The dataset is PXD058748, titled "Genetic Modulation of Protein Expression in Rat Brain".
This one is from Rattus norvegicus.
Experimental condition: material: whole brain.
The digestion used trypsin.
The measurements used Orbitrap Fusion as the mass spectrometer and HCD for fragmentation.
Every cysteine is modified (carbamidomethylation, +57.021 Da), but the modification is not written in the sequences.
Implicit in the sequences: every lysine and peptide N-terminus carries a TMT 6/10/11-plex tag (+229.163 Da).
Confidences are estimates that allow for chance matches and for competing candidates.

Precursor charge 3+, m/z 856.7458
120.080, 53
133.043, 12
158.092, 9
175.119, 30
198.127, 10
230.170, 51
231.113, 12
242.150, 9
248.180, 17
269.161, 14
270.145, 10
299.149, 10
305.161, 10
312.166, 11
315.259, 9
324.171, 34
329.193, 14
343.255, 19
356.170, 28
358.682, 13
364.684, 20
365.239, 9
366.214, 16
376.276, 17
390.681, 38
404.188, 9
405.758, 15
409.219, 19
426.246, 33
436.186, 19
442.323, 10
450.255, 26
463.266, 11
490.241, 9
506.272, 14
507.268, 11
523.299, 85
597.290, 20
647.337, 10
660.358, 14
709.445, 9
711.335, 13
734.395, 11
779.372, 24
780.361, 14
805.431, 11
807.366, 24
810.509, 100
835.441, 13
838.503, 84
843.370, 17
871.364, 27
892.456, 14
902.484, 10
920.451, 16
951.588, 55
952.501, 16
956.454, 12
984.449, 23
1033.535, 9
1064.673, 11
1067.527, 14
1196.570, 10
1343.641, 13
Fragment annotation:
mz,ion
175.119,y1 +R
507.268,y4 +NAF
734.395,y6 +NL
805.431,y7 +A
952.501,y8 +F
1067.527,y9 +D
1196.570,y10 +E
1343.641,y11 +F
450.255,b2 +YG
597.290,b3 +M[+15.9949]
711.335,b4 +N
871.364,b5 +C
984.449,b6 +L
158.092,y1-NH3
305.161,y2-NH3
490.241,y4-NH3
920.451,y15-H2O^2
647.337,b4-CH4SO
807.366,b5-CH4SO
1033.535,b7-CH4SO
365.239,a1
843.370,a5
956.454,a6
120.080,immonium F
133.043,immonium C(cam)
230.170,tag ion
Proposed peptide: YGM[+15.9949]NCLIQFEDFANLNAFR 0.99
Modified residues: oxidation on M3 | Molecular formula: C112[13C]4H171N28[15N]O33S2 | Calculated mass: 2567.2140 Da | Matched intensity: 35% | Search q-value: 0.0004 | Protein: NADP-dependent malic enzyme (Me1, P13697) | Species: Rattus norvegicus | Measured neutral mass: 2567.216 Da | Stretches of unproven order: Y1-G2, I7-Q8, N14-L15, N16-F18